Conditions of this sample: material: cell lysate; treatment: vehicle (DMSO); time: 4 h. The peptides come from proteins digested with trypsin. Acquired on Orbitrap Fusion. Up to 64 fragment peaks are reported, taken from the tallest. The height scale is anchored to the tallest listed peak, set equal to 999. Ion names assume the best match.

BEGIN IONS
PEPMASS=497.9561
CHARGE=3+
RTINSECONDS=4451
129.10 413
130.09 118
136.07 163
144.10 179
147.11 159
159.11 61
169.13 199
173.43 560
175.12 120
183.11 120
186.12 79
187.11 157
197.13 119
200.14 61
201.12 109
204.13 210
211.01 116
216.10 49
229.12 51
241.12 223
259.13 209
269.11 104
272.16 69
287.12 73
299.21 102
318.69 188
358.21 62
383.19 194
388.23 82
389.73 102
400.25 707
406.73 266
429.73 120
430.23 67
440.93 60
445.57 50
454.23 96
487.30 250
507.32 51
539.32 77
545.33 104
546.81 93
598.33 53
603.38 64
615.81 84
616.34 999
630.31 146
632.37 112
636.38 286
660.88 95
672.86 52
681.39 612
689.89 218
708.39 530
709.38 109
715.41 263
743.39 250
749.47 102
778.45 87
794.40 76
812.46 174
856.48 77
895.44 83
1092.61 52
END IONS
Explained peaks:
ion	m/z
y1-18	129.10
y1-17	130.09
y1	147.11
y2-18	186.12
y2-17	187.11
a2	201.12
y2	204.13
b2	229.12
y6^2+	318.69
y4	400.25
y10^2+	539.32
b9^2+	546.81
b5	630.31
y11^2+	632.37
y6	636.38
y12^2+	689.89
b6	743.39
y7	749.47
b7	856.48
b9	1092.61
Putative peptide: LDK(+58.01)TNIIHVPVGK
Estimated probability: 0.70